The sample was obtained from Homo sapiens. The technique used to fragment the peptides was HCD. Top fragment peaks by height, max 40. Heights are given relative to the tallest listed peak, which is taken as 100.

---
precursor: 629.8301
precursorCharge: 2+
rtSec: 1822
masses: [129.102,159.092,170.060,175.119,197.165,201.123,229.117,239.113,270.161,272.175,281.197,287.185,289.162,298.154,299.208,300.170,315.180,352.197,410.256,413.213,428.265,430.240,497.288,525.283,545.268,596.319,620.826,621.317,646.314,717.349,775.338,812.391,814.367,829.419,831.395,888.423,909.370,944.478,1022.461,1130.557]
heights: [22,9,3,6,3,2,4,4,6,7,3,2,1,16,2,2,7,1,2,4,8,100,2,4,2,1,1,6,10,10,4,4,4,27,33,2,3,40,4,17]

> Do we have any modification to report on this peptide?
Negative.

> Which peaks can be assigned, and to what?
175.119 = y1, 430.240 = y4, 545.268 = y5, 646.314 = y6, 717.349 = y7, 831.395 = y8, 944.478 = y9, 1130.557 = y10, 315.180 = b2, 428.265 = b3, 829.419 = b7, 413.213 = y4-NH3, 814.367 = y8-NH3, 298.154 = b2-NH3, 410.256 = b3-H2O, 525.283 = b4-NH3, 596.319 = b5-NH3, 812.391 = b7-NH3, 287.185 = a2, 620.826 = p-H2O(2+), 621.317 = p-NH3(2+), 272.175 = WI-CO internal, 300.170 = WI internal, 159.092 = imm(W)

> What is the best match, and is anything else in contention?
{"KWINATDPSAR": "99%"}

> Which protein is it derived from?
Asparagine synthetase [glutamine-hydrolyzing] (ASNS, P08243), residues 540 to 550.